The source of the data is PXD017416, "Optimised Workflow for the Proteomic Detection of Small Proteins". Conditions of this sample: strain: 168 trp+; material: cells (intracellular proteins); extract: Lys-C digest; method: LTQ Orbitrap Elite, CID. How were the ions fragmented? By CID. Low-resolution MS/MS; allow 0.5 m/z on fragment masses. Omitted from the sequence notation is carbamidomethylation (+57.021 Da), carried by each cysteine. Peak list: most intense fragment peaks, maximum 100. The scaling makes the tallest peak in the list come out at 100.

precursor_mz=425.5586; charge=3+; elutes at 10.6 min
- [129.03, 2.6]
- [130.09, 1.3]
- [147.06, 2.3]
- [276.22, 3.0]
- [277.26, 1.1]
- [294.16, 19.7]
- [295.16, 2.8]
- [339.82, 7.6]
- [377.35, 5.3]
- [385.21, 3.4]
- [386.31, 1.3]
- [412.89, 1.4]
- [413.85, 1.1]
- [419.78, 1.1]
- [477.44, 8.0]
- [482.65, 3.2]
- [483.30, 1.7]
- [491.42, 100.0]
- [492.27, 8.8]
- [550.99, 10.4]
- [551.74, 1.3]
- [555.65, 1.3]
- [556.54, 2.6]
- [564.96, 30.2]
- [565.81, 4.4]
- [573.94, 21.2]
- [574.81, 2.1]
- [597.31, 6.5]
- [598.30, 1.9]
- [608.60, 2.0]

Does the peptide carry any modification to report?
Nope.

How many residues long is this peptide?
10 residues.

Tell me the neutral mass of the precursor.
A neutral mass of 1273.654 Da follows from (m/z − 1.00728) × 3.

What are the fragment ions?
{"y1": 147.06, "y2-H2O": 276.22, "y2": 294.16, "y5++": 339.82, "b6++": 377.35, "b3": 385.21, "b8++": 491.42, "y9-H2O++": 550.99, "b9++": 564.96, "b5": 597.31, "b5 isotope": 598.30}

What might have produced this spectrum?
RNNPDRVEFK (confidence 0.99)